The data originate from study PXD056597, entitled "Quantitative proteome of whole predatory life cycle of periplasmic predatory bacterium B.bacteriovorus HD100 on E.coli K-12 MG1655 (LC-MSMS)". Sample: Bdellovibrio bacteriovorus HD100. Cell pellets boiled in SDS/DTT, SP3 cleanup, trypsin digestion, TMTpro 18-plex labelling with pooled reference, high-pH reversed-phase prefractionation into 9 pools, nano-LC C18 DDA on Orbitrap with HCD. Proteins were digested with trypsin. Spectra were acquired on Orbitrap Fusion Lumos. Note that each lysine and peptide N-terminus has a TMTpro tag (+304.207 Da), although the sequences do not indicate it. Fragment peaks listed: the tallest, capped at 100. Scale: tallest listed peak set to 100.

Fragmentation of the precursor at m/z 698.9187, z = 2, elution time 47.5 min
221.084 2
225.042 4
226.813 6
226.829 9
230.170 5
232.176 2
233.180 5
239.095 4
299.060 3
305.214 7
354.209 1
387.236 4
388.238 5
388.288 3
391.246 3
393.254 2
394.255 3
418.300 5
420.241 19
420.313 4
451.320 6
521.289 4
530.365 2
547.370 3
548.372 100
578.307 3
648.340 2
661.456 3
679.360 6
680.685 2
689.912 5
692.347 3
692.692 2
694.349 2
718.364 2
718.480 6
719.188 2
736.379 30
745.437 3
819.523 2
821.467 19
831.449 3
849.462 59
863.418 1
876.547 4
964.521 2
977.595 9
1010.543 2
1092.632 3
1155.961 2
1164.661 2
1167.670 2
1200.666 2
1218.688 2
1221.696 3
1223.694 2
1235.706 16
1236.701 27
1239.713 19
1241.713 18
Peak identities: 548.37 -> y2 | 849.46 -> b6 | 736.38 -> b5 | 821.47 -> a6 | 420.24 -> b1 | 977.60 -> y7 | 305.21 -> tag ion | 718.48 -> y4 | 679.36 -> b4 | 451.32 -> y1 | 689.91 -> precursor-18^2 | 876.55 -> y6 | 521.29 -> b2 | 661.46 -> y3 | 578.31 -> b3 | 831.45 -> b6-18 | 819.52 -> y5 | 718.36 -> b5-18 | 530.37 -> y2-18
Leading candidate: DTGTGIPK
Match confidence: 99%
Share of listed intensity explained: 60%
Source protein: Sensory/regulatory protein RpfC (Bd0596, Q6MQ84)
Position in protein: 686-693
Precursor neutral mass: 1395.823 Da
Order not fixed by the main ion series: none